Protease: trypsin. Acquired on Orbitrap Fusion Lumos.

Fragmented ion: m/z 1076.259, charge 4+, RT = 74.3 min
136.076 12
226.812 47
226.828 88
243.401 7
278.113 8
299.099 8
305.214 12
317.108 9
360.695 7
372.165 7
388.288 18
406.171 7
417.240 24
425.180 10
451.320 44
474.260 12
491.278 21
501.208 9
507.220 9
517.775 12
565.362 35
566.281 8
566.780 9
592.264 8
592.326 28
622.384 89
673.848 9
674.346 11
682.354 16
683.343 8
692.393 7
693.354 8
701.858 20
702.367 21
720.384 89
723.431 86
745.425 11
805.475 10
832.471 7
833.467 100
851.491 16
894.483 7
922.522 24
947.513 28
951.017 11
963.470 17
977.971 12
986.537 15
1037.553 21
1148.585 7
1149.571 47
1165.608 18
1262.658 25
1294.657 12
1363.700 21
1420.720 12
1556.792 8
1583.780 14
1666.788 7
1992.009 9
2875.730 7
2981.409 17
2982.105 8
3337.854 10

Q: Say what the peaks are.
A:
451.320 y1
565.362 y2
622.384 y3
723.431 y4
851.491 y5
922.522 y6
1037.553 y7
1165.608 y9
1294.657 y10
1666.788 y14
491.278 b2
592.326 b3
720.384 b4
833.467 b5
947.513 b6
1149.571 b8
1262.658 b9
1363.700 b10
1420.720 b11
1583.780 b12
417.240 y5-H2O++
1148.585 y9-NH3
702.367 b4-H2O
692.393 a4
805.475 a5
278.113 int. YN
299.099 int. NSD-H2O
317.108 int. NSD
372.165 int. GQW
406.171 int. GYGQ
425.180 int. YNF
501.208 int. GQWE
136.076 Imm-Y
305.214 intact tag

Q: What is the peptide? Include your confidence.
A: (tmtpro)-GETQINSDLTGYGQWEYNFQGNNSEGADAQTGNK(tmtpro) (very strong, 99%)

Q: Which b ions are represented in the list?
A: b2, b3, b4, b5, b6, b8, b9, b10, b11 and b12.

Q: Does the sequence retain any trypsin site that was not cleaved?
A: It has none.